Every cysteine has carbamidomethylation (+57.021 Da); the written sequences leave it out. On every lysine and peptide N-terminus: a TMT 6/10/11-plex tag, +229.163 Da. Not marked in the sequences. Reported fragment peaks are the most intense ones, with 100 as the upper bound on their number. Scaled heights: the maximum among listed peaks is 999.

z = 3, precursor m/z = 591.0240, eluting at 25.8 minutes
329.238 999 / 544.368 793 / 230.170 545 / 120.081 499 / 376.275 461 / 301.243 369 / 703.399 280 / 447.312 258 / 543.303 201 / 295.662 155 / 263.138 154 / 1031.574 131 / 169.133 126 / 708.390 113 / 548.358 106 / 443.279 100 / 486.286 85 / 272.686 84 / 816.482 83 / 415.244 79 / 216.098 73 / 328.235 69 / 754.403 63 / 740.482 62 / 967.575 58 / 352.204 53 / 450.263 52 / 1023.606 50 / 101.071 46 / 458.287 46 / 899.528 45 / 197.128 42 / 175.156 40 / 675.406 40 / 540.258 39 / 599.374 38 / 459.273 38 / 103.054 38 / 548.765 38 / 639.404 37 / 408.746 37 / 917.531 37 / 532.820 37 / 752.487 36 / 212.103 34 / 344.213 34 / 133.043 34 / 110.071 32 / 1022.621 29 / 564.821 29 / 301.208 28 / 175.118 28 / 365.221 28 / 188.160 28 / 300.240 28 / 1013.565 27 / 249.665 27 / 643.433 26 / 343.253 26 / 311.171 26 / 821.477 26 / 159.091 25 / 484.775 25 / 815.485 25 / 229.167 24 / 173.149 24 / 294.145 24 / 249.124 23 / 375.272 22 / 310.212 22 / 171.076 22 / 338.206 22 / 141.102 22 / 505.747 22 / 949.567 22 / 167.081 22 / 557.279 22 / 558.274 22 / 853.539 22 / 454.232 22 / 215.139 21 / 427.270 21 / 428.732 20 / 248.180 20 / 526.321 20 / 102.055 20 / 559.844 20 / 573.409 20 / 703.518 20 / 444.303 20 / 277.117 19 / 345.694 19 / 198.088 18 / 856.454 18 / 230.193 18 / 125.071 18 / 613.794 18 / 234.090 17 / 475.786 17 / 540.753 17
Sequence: NVM[+15.9949]ILTNPVPAK (0.99)
Modified residues: oxidation on M3
Theoretical neutral mass: 1770.0479 Da
Precursor error: +1.3 ppm
Intensity explained: 40%
Bond coverage: 10 of 11
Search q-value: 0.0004
Protein's organism: Gallus gallus
Measured neutral mass: 1770.050 Da
Stretches of unproven order: M3-I4
Assignments: 376.275 y1, 447.312 y2, 544.368 y3, 272.686 y3++, 643.433 y4, 740.482 y5, 344.213 b1, 443.279 b2, 703.399 b4, 816.482 b5, 917.531 b6, 1031.574 b7, 526.321 y8-NH3++, 639.404 b4-CH4SO, 752.487 b5-CH4SO, 899.528 b6-H2O, 967.575 b7-CH4SO, 1013.565 b7-H2O, 675.406 a4, 311.171 internal NPV, 365.221 internal PVPA, 230.170 tag ion

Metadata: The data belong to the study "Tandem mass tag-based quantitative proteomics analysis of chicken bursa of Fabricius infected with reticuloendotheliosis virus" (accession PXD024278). The sample is from Gallus gallus. Conditions of this sample: strain: specific-pathogen-free chicken; material: bursa of Fabricius; fraction: 5. Digested with trypsin. Instrument used: Q Exactive Plus. Fragmentation used: HCD.